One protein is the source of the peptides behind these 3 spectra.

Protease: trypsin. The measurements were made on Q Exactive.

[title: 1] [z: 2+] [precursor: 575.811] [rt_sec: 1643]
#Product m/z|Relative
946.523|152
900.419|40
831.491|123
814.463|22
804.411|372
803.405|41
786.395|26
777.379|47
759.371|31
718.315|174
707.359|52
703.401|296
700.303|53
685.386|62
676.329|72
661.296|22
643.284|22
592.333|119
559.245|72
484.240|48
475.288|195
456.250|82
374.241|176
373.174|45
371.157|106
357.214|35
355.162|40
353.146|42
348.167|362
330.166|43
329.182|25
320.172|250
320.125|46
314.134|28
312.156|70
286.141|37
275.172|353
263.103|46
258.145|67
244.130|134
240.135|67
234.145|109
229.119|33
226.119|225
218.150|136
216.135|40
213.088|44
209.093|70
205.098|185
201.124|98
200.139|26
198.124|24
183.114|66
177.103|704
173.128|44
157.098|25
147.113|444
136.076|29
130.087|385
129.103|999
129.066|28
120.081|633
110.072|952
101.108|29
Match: GFDKEVTVGAK
Estimated probability: 99%
Peak identities: 147.113 is y1 | 218.150 is y2 | 275.172 is y3 | 374.241 is y4 | 475.288 is y5 | 703.401 is y7 | 831.491 is y8 | 946.523 is y9 | 205.098 is b2 | 320.125 is b3 | 676.329 is b6 | 777.379 is b7 | 129.103 is y1-H2O | 130.087 is y1-NH3 | 200.139 is y2-H2O | 201.124 is y2-NH3 | 258.145 is y3-NH3 | 357.214 is y4-NH3 | 685.386 is y7-H2O | 814.463 is y8-NH3 | 759.371 is b7-H2O | 177.103 is a2 | 129.066 is int(GA) | 157.098 is int(VG) | 216.135 is int(DK-CO) | 229.119 is int(EV) | 244.130 is int(DK) | 263.103 is int(FD) | 312.156 is int(EVT-H2O) | 329.182 is int(TVGA) | 330.166 is int(EVT) | 355.162 is int(DKE-H2O) | 373.174 is int(DKE) | 101.108 is Imm-K | 120.081 is Imm-F

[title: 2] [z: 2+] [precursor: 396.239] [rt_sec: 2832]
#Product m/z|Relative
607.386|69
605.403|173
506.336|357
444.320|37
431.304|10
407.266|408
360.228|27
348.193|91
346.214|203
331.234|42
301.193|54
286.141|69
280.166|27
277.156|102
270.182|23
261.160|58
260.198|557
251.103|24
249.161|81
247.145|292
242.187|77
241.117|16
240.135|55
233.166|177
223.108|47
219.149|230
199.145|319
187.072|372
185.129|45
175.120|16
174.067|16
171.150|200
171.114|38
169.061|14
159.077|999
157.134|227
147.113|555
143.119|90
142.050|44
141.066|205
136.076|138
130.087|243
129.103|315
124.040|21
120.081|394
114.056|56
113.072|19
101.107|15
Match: DAVVFLK
Estimated probability: 99%
Peak identities: 147.113 is y1 | 260.198 is y2 | 407.266 is y3 | 506.336 is y4 | 605.403 is y5 | 187.072 is b2 | 286.141 is b3 | 129.103 is y1-H2O | 130.087 is y1-NH3 | 242.187 is y2-H2O | 169.061 is b2-H2O | 159.077 is a2 | 143.119 is int(AV-CO) | 171.114 is int(AV) | 171.150 is int(VV-CO) | 199.145 is int(VV) | 219.149 is int(VF-CO) | 233.166 is int(FL-CO) | 247.145 is int(VF) | 261.160 is int(FL) | 270.182 is int(AVV) | 346.214 is int(VVF) | 360.228 is int(VFL) | 101.107 is Imm-K | 120.081 is Imm-F

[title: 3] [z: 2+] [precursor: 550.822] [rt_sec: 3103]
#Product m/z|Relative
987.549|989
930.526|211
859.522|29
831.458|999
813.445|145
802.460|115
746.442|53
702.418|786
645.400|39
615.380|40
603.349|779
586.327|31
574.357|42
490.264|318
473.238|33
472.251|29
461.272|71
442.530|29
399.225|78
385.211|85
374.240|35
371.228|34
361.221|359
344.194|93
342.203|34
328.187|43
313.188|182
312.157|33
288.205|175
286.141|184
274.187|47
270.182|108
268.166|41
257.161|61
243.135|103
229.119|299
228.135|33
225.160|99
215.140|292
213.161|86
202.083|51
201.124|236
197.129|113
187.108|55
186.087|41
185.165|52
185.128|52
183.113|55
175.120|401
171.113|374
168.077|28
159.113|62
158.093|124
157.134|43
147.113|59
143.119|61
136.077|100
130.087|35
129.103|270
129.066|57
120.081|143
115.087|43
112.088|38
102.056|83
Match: IGVEVLESVR
Estimated probability: 99%
Peak identities: 175.120 is y1 | 274.187 is y2 | 361.221 is y3 | 490.264 is y4 | 603.349 is y5 | 702.418 is y6 | 831.458 is y7 | 930.526 is y8 | 987.549 is y9 | 171.113 is b2 | 270.182 is b3 | 399.225 is b4 | 158.093 is y1-NH3 | 257.161 is y2-NH3 | 344.194 is y3-NH3 | 472.251 is y4-H2O | 473.238 is y4-NH3 | 586.327 is y5-NH3 | 813.445 is y7-H2O | 143.119 is a2 | 371.228 is a4 | 159.113 is int(SV-CO) | 185.165 is int(VL-CO) | 187.108 is int(SV) | 201.124 is int(VE-CO) | 213.161 is int(VL) | 215.140 is int(LE-CO) | 229.119 is int(VE) | 243.135 is int(LE) | 286.141 is int(GVE) | 328.187 is int(VEV) | 342.203 is int(EVL) | 385.211 is int(GVEV) | 102.056 is Imm-E | 112.088 is Imm-R-NH3

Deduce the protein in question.
Large ribosomal subunit protein uL3 (rplC, A0AA87NT12, Treponema medium).

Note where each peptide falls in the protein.
GFDKEVTVGAK (83-93), IGVEVLESVR (94-103), DAVVFLK (195-201).

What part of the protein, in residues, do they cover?
They cover 13% of the protein, 28 of its 208 residues.